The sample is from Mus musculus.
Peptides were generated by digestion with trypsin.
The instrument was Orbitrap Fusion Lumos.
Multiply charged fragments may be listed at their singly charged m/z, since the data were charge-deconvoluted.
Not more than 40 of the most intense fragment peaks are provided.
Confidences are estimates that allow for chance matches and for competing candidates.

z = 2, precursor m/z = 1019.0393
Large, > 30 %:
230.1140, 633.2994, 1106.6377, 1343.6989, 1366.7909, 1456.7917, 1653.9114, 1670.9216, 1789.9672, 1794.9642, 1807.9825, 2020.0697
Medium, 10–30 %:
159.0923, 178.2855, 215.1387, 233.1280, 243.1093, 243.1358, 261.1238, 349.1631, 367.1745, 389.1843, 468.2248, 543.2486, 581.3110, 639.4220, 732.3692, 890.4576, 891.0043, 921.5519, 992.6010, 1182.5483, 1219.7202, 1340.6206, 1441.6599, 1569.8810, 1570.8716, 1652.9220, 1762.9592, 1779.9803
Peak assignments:
ion	m/z
y10	1106.6377
y11 +I	1219.7202
y12 +F	1366.7909
y16	1794.9642
b2 +LE	243.1358
b5 +GNE	543.2486
a2	215.1387
Best hit: LEGNEQFIDAANIIKHPK
Posterior probability: 0.80